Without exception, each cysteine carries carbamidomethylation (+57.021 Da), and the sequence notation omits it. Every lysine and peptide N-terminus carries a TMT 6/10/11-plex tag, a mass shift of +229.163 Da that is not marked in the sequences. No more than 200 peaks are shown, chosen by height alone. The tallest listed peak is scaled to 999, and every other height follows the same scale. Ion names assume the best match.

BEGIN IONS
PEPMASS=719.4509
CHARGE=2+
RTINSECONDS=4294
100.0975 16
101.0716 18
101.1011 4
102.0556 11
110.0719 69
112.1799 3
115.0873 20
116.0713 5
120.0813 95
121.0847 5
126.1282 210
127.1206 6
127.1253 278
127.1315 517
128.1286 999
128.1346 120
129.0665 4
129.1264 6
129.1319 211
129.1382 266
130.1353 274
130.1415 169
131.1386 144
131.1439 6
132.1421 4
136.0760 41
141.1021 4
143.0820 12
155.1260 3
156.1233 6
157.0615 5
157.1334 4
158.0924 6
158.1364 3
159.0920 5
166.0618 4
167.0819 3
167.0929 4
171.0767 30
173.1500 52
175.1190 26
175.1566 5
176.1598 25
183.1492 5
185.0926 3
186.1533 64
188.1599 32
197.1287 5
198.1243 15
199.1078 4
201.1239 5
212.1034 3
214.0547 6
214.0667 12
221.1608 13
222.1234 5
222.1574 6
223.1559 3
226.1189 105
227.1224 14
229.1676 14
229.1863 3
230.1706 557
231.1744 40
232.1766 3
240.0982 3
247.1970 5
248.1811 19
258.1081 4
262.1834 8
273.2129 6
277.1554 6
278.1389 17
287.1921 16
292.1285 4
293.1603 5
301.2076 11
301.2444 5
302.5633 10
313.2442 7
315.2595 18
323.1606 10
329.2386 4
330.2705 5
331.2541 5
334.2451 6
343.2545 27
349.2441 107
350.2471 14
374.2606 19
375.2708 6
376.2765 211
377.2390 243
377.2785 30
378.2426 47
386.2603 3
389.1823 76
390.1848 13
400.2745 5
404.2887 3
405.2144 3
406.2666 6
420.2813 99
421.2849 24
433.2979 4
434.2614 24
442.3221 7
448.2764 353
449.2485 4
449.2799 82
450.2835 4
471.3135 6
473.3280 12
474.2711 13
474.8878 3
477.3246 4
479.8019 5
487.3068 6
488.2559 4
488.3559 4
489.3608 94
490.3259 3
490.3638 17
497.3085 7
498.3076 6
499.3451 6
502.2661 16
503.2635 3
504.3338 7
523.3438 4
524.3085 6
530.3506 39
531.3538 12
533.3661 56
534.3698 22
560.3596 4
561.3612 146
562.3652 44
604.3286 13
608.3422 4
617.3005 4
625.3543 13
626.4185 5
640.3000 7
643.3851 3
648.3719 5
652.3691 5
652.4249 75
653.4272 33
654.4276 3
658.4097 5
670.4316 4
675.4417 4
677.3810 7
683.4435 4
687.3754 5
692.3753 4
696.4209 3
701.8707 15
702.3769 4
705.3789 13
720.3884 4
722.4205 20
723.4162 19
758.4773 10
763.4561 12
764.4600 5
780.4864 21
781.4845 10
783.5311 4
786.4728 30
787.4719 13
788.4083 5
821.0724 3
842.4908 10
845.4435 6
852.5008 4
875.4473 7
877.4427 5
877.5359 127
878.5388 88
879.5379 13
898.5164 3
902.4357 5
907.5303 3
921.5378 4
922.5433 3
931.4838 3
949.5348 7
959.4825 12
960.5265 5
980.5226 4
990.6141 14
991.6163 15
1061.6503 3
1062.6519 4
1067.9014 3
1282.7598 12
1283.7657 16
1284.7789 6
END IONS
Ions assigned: 376.28 = y1 | 489.36 = y2 | 652.42 = y3 | 780.49 = y4 | 877.54 = y5 | 990.61 = y6 | 1061.65 = y7 | 377.24 = b1 | 448.28 = b2 | 561.36 = b3 | 658.41 = b4 | 786.47 = b5 | 949.53 = b6 | 763.46 = y4-NH3 | 349.24 = a1 | 420.28 = a2 | 533.37 = a3 | 758.48 = a5 | 921.54 = a6 | 198.12 = int(PQ-CO) | 226.12 = int(PQ) | 277.16 = int(YL) | 292.13 = int(QY) | 389.18 = int(PQY) | 405.21 = int(QYL) | 502.27 = int(LPQY) | 101.07 = Imm-Q | 120.08 = Imm-F | 136.08 = Imm-Y | 230.17 = tag ion | 126.13 = tag reporter | 127.12 = tag reporter | 127.13 = tag reporter | 127.13 = tag reporter | 128.13 = tag reporter | 128.13 = tag reporter | 129.13 = tag reporter | 129.13 = tag reporter | 129.14 = tag reporter | 130.14 = tag reporter | 130.14 = tag reporter | 131.14 = tag reporter | 131.14 = tag reporter | 121.08 = Imm-F 13C | 132.14 = tag reporter 13C | 227.12 = int(PQ) 13C | 231.17 = tag ion 13C | 232.18 = tag ion 13C2 | 350.25 = a1 13C | 377.28 = y1 13C | 378.24 = b1 13C | 390.18 = int(PQY) 13C | 421.28 = a2 13C | 449.28 = b2 13C | 450.28 = b2 13C2 | 490.36 = y2 13C | 534.37 = a3 13C | 562.37 = b3 13C | 653.43 = y3 13C | 654.43 = y3 13C2 | 764.46 = y4-NH3 13C | 781.48 = y4 13C | 787.47 = b5 13C | 878.54 = y5 13C | 879.54 = y5 13C2 | 922.54 = a6 13C | 991.62 = y6 13C | 1062.65 = y7 13C
Hits:
1. FALPQYLK - 99%
Bond coverage: 7 of 7; Source protein: Alpha-S2-casein (CSN1S2, P02663); Observed mass: 1436.887 Da; Stretches of unproven order: none

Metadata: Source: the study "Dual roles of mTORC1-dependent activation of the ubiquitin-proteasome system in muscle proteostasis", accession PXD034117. Sample from Mus musculus. Experimental condition: material: skeletal muscle. Protein digestion was performed with trypsin. The peptides were measured on Q Exactive HF.